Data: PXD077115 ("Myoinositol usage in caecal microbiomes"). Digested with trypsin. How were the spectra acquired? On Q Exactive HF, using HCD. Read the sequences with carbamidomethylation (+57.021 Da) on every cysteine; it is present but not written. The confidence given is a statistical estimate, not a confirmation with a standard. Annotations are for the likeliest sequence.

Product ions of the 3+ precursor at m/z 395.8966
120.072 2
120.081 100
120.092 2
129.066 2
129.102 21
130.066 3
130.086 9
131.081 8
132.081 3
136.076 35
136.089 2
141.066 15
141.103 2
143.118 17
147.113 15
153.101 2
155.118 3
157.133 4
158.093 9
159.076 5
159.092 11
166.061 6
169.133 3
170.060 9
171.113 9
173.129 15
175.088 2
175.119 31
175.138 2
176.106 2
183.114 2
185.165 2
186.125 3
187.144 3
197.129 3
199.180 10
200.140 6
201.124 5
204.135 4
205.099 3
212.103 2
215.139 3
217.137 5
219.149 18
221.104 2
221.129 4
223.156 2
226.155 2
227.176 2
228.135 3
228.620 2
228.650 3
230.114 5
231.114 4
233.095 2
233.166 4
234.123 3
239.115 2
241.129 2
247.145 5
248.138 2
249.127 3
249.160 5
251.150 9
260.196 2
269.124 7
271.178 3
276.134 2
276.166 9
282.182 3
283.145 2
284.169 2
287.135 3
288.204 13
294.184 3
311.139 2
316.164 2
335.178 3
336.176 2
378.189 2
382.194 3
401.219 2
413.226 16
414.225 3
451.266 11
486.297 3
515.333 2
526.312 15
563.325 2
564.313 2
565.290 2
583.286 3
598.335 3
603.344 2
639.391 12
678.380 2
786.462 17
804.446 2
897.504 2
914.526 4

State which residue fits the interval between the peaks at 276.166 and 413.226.
A difference of 137.060 is observed; it matches histidine (H), residue mass 137.059.

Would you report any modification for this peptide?
Nope.

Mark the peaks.
175.119	y(1)
276.166	y(2)
413.226	y(3)
526.312	y(4)
639.391	y(5)
786.462	y(6)
914.526	y(7)
171.113	b(2)
158.093	y(1)-17
897.504	y(7)-17
153.101	b(2)-18
143.118	a(2)
269.124	internal GTQ-18
287.135	internal GTQ
120.081	Imm-F

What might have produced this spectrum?
IGTQFLLHTR
Est. probability: 99%
Other contenders: none close

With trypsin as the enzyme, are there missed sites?
No missed sites.

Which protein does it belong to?
Triacylglycerol lipase (PNLIPRP1, A0A8V0ZJ81), residues 52 to 61; number of other genes with the same peptide: 1.